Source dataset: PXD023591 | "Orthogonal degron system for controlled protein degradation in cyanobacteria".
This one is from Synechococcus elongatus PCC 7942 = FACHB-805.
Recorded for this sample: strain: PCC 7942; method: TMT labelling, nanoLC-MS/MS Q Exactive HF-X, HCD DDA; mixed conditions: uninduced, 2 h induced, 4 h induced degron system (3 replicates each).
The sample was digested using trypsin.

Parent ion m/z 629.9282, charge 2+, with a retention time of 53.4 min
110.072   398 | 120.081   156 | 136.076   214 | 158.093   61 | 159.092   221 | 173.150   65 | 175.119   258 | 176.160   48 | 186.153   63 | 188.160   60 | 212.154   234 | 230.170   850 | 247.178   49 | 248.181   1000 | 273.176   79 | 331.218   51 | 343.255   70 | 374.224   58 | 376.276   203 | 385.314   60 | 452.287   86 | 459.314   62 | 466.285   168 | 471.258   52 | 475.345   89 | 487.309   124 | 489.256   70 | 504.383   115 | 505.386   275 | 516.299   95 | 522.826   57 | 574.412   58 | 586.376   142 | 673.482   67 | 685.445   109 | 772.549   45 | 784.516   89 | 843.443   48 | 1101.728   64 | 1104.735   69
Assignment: [TMT6plex]-SGIVVVVK[TMT6plex]
Estimated probability: 99%
Not ruled out: none close
Elemental formula: C53[13C]8H109N11[15N]2O14
Theoretical neutral mass: 1257.8426 Da
Precursor error: -0.6 ppm
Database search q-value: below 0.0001
Source protein: Glucose-1-phosphate adenylyltransferase (glgC, Q31QN4)
Assignments: cleaved tag at 230.170, y1 at 376.276, b4 at 586.376, b3 at 487.309, b5 at 685.445, b6 at 784.516, y2 at 475.345, y4 at 673.482, a3 at 459.314, b2 at 374.224, y3 at 574.412, y5 at 772.549